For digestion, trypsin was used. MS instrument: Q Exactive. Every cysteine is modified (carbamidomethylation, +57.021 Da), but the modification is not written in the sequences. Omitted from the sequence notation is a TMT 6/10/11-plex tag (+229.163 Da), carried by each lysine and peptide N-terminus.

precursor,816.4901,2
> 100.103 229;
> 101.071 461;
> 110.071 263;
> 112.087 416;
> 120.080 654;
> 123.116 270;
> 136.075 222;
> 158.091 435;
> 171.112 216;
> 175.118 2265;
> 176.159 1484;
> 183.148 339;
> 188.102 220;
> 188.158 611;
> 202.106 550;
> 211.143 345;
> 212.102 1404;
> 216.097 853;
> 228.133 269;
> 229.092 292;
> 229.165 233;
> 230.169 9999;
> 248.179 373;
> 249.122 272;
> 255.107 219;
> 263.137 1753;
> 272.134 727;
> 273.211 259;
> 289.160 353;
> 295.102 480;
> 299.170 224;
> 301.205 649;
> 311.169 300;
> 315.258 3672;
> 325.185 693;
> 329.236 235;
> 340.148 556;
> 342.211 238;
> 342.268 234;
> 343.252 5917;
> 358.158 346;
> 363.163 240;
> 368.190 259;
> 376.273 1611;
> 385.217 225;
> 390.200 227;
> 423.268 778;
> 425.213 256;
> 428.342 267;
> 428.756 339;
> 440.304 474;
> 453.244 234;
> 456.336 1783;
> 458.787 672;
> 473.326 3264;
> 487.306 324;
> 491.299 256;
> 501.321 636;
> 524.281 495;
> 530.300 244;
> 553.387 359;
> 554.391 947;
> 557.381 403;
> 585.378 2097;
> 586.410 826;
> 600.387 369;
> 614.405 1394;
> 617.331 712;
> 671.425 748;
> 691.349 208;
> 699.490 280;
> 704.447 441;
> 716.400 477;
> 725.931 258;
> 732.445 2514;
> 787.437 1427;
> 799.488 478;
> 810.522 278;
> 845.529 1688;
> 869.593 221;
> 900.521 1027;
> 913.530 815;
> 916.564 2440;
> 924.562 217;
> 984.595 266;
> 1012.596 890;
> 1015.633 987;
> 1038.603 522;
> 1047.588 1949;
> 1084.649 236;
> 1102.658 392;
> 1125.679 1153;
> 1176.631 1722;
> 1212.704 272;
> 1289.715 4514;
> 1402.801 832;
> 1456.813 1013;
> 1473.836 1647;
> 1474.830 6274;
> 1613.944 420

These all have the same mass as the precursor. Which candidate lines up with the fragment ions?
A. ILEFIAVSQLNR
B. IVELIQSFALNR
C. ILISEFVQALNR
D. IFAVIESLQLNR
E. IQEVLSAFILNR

(A)
Ion types: b and y; matched: 18 for A, 4 for B, 6 for C, 6 for D and 4 for E.

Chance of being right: 0.99
Marked peaks: 175.118 (y1), 289.160 (y2), 530.300 (y4), 617.331 (y5), 716.400 (y6), 787.437 (y7), 900.521 (y8), 1047.588 (y9), 1176.631 (y10), 1289.715 (y11), 343.252 (b1), 456.336 (b2), 585.378 (b3), 732.445 (b4), 845.529 (b5), 916.564 (b6), 1015.633 (b7), 1102.658 (b8), 158.091 (y1-17), 272.134 (y2-17), 385.217 (y3-17), 1084.649 (b8-18), 1212.704 (b9-18), 315.258 (a1), 428.342 (a2), 557.381 (a3), 704.447 (a4), 171.112 (internal-AV), 188.102 (internal-SQ-28), 216.097 (internal-SQ), 228.133 (internal-LN), 390.200 (internal-LEF), 101.071 (immonium Q), 112.087 (immonium R-17), 120.080 (immonium F), 230.169 (whole tag)